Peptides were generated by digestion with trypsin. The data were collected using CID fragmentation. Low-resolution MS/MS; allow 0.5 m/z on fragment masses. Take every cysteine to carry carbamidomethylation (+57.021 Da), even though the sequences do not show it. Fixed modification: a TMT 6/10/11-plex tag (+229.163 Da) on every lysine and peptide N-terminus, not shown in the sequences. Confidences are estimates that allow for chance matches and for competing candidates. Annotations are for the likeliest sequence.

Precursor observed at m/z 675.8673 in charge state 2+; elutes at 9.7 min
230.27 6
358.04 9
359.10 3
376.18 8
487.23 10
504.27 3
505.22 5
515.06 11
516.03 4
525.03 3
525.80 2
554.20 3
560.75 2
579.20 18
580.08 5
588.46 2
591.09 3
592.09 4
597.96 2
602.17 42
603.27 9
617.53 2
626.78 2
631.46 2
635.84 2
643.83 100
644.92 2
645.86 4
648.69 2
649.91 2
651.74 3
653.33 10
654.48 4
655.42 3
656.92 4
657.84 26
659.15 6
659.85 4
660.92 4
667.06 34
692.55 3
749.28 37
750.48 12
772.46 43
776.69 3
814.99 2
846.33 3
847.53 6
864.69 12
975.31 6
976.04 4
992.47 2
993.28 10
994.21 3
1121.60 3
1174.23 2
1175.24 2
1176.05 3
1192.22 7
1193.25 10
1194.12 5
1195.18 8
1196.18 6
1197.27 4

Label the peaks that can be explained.
b1 (358.04), y1 (376.18), b2 (487.23), y2 (504.27), y3 (591.09), b3 (602.17), b3 13C (603.27), b4 (659.15), prec-H2O 2+ (667.06), y5 (749.28), y5 13C (750.48), y6-H2O (846.33), y7 (993.28), y7 13C (994.21)

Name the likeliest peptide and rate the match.
  QEDGTSQK, 0.99

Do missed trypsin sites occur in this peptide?
No.

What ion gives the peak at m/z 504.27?
The ion y2 accounts for m/z 504.27: the last 2 residues (QK), charge 1+.

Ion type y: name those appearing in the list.
y1, y2, y3, y5 and y7.

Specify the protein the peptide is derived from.
Tyrosine-protein kinase Mer (Mertk, Q60805, Mus musculus), residues 603 to 610.